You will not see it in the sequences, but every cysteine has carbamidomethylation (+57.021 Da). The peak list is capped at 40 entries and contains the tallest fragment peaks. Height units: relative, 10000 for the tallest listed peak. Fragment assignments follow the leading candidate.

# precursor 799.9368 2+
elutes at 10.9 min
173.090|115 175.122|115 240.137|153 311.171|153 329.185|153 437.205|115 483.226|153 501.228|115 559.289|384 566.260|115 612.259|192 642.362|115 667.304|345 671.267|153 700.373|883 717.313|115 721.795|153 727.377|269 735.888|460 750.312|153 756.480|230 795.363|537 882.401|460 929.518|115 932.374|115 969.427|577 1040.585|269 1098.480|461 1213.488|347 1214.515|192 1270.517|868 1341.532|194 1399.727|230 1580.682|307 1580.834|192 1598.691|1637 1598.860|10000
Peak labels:
642.362 y6
1040.585 y9 +ERL
1399.727 y12 +PFD
700.373 y12++
735.888 y13++ +A
559.289 b5
329.185 y3-NH3
727.377 y13-NH3++
1598.860 parent
Putative peptide: KAPFDERLPAQQAK 90%
PTMs: none; Calculated monoisotopic mass: 1597.8576 Da; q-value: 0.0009; Observed mass: 1597.859 Da; Order not shown by the fragments: P3-D5, E6-L8, P9-K14

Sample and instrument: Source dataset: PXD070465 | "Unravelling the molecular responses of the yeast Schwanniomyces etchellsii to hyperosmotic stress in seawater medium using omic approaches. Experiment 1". Sample conditions: organism: Schwanniomyces etchellsii; strain: CECT 11406; material: yeast cells. Proteins were proteolysed with trypsin. For these measurements the instrument was TripleTOF 6600+.